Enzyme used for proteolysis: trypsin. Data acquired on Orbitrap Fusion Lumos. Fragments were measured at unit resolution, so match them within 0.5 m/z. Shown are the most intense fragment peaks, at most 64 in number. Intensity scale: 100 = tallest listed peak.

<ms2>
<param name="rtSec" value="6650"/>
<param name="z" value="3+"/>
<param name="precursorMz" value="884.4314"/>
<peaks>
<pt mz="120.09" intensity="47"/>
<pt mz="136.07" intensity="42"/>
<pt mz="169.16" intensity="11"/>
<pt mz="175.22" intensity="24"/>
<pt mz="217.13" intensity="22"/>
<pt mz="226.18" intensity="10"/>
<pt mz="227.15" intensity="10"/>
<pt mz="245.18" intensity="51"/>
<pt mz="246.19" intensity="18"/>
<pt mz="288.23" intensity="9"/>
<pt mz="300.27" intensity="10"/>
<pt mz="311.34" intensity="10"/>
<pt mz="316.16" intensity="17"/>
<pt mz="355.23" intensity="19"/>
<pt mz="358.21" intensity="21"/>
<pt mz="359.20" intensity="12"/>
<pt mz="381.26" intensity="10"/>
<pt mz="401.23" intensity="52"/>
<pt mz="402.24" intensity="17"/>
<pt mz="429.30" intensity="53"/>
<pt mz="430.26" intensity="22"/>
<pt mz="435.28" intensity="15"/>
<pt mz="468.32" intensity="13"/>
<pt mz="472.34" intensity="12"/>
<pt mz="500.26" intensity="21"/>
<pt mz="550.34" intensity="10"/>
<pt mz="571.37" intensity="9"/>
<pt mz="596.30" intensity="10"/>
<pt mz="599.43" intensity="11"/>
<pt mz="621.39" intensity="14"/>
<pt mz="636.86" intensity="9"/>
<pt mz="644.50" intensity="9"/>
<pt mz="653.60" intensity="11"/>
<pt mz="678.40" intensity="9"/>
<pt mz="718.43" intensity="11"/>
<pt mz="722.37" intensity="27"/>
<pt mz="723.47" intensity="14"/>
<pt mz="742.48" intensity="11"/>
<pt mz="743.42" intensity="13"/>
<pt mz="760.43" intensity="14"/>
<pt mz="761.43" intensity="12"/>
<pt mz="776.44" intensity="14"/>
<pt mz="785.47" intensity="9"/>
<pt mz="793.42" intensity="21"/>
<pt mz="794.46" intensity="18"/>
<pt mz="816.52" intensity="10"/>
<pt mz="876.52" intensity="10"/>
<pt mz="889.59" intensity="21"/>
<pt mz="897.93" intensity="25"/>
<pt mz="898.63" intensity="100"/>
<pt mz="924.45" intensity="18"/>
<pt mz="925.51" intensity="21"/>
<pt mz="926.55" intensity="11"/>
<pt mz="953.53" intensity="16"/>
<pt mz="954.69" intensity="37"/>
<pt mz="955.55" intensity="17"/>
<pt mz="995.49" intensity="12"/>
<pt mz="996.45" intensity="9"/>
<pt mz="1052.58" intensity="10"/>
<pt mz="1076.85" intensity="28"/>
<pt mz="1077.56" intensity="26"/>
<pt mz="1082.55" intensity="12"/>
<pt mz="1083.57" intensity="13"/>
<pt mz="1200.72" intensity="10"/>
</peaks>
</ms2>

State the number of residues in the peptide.
25 residues.

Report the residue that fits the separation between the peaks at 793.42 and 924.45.
The interval measures 131.03 and matches methionine (M), residue mass 131.04.

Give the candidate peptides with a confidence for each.
* FATAGVNVPDSVFYTSAMATADFLR (prob. 99%)

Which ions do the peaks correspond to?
[(429.30, "b9²⁺"), (120.09, "imm(F)"), (136.07, "imm(Y)"), (722.37, "y6"), (897.93, "y16²⁺"), (175.22, "y1"), (793.42, "y7"), (924.45, "y8"), (435.28, "y3"), (723.47, "y6 13C"), (621.39, "y5"), (760.43, "b8"), (776.44, "y7-NH3 or b15-H2O²⁺"), (743.42, "b8-NH3"), (995.49, "y9"), (1082.55, "y10"), (742.48, "b8-H2O"), (653.60, "b13²⁺"), (550.34, "y4"), (311.34, "y5²⁺"), (288.23, "y2"), (785.47, "b15²⁺"), (996.45, "y9 13C")]

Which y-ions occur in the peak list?
y1, y2, y3, y4, y5, y6, y7, y8, y9, y10 and y16.

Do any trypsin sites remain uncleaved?
The peptide contains none.

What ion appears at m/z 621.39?
m/z 621.39 is y5: the last 5 residues (ADFLR), charge 1+.

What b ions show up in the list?
b8, b9, b13 and b15.